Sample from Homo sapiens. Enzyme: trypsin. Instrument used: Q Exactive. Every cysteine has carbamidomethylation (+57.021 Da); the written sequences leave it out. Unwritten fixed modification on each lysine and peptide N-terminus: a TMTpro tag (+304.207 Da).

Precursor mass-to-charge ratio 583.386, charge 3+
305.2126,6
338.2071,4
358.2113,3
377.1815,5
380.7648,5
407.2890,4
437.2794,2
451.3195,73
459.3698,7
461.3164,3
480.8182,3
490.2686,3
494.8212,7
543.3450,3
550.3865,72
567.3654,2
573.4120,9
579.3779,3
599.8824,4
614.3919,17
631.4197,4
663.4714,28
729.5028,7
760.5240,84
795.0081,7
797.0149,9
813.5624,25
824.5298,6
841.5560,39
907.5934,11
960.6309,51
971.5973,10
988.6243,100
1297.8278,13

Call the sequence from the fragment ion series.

Taking the precursor at m/z 583.386 with its charge of 3+, we get a neutral mass of 1747.136 Da.

y ions, from the C-terminus, starting at water plus a proton (19.018):
y1 451.3195: +432.3017 = K(+304.21)
y2 550.3865: +99.0670 = V
y3 663.4714: +113.0849 = L/I
y4 760.5240: +97.0526 = P
y5 907.5934: +147.0694 = F
Delta (MH+ - last y): 840.55 = an unassigned stretch

For the b series, read from the N-terminus and start from a proton (1.007):
b1 461.3164: +460.3091 = R with the terminal +304.21
b3 631.4197: +170.1033 = a gap (could be A + V, or G + L/I, in either order)
b5 841.5560: +210.1363 = a gap (could be L/I + P, in either order)
b6 988.6243: +147.0683 = F
b 1297.8278: +309.2035 = an unassigned stretch
Difference between MH+ less water and the last b ion: 432.31 = K(+304.21)

Result: R[gap 170.1033][gap 210.1363]FPLVK, incomplete where a mass is shown. L stands for leucine or isoleucine, which have the same mass.

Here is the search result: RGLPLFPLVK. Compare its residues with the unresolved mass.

The gap of 170.1033 is GL, calculated 170.106.
The gap of 210.1363 is PL, calculated 210.137.
The whole peptide comes to 1747.137 Da, against 1747.136 measured.

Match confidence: near certain, 99%
Peaks accounted for: 451.3195 y1, 550.3865 y2, 663.4714 y3, 760.5240 y4, 380.7648 y4²⁺, 907.5934 y5, 461.3164 b1, 631.4197 b3, 841.5560 b5, 988.6243 b6, 494.8212 b6²⁺, 543.3450 b7²⁺, 599.8824 b8²⁺, 1297.8278 b9, 614.3919 b3-NH3, 824.5298 b5-NH3, 971.5973 b6-NH3, 813.5624 a5, 960.6309 a6, 358.2113 PLF internal, 305.2126 cleaved tag